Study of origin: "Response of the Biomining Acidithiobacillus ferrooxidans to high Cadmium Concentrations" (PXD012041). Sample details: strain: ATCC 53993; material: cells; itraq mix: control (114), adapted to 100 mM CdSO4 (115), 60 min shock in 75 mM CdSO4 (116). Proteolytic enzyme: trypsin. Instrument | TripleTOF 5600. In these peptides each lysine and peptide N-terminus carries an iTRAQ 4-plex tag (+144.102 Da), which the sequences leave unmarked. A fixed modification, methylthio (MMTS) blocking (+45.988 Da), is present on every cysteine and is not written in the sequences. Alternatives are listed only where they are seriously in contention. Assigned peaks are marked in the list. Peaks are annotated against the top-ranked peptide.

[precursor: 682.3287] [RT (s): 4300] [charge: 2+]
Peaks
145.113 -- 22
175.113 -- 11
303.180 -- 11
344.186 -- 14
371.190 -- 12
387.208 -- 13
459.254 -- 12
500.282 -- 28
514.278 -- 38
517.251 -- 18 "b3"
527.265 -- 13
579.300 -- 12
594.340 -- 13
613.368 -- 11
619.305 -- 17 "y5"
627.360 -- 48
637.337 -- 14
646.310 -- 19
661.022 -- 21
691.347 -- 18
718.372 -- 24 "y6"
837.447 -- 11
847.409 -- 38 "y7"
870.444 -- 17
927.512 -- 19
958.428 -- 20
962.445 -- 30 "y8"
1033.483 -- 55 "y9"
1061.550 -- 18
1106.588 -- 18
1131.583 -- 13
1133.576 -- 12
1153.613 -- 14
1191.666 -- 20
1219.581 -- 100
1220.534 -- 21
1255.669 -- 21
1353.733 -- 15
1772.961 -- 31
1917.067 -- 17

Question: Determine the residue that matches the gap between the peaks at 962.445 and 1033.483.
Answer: The two peaks differ by 71.038; this matches alanine (A), residue mass 71.037.

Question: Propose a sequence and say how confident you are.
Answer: WADEVSEVER (0.99)

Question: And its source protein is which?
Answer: Transcription antitermination protein NusB (nusB, A0A2W1K7H5), residues 76 to 85.

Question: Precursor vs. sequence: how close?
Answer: By calculation the m/z is 682.3341, which means an error of -8.0 ppm.

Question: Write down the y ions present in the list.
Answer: y5, y6, y7, y8 and y9.

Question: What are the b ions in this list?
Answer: b3.